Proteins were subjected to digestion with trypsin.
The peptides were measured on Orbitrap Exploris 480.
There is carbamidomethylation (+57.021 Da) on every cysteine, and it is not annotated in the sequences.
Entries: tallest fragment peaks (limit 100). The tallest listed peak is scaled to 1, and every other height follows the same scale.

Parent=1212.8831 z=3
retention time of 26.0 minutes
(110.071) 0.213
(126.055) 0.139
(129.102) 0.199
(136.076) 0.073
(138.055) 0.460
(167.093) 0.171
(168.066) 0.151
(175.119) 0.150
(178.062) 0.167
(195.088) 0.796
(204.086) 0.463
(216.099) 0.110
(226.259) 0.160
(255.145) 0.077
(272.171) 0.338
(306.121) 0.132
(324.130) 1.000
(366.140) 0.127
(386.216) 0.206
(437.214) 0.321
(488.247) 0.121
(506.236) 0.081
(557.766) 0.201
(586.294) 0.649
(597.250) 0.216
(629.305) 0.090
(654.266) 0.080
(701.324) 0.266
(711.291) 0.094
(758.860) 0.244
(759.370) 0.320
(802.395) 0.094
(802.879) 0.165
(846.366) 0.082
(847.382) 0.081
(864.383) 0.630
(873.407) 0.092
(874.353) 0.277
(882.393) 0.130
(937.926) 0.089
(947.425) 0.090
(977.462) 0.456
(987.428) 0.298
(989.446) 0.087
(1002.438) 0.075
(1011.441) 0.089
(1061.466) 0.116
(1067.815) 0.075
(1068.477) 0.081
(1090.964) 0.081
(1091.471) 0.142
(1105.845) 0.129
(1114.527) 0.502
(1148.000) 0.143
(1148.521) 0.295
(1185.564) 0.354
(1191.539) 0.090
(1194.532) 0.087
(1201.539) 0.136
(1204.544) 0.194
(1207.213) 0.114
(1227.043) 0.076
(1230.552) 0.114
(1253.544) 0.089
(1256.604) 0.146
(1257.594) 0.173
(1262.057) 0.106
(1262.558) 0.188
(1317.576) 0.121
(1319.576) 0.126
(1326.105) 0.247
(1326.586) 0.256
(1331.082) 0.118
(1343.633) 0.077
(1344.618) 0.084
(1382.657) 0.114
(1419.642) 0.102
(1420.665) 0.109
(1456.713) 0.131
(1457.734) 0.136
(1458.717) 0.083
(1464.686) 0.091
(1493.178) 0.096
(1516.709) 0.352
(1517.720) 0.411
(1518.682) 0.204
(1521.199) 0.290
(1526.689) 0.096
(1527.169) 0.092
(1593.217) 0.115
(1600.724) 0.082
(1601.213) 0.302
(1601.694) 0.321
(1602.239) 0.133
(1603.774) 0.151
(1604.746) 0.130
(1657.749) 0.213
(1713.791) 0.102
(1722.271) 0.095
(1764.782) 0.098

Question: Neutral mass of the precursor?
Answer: Take the m/z, subtract 1.00728, multiply what remains by 3, and you get 3635.627 Da.

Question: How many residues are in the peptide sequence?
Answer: Residues: 31.

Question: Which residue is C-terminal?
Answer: Arginine, R.

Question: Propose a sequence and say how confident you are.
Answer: GHELCGGYIKDILCQECSPYAAHLYDAENPR (prob. 99%)

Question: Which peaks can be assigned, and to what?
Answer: imm(H) 110.071, imm(Y) 136.076, a2 167.093, y1 175.119, b2 195.088, y2-NH3 255.145, y2 272.171, b3-H2O 306.121, b3 324.130, y3 386.216, b4 437.214, y9 2+ 557.766, y5 586.294, b5 597.250, b6 654.266, y6 701.324, b7 711.291, y13 2+ 758.860, y7-H2O 846.366, y7 864.383, b8 874.353, y15 2+ 882.393, y16-H2O 2+ 937.926, y8 977.462, b9 987.428, y17-NH3 2+ 1002.438, y18 2+ 1090.964, y18 2+ iso1 1091.471, y9 1114.527, y10 1185.564, precursor-NH3 3+ 1207.213, b11 1230.552, b22-NH3 2+ 1253.544, y11 1256.604, b22 2+ 1262.057, b22 2+ iso1 1262.558, b12 1343.633, y12 1419.642, b13 1456.713, y13 1516.709, y13 iso1 1517.720, y27 2+ 1600.724, y27 2+ iso1 1601.213, y14 1603.774

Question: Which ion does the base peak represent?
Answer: The signal at m/z 324.130 is annotated b3: the first 3 residues (GHE), charge 1+.

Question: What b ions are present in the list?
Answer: b2, b3, b4, b5, b6, b7, b8, b9, b11, b12, b13 and b22.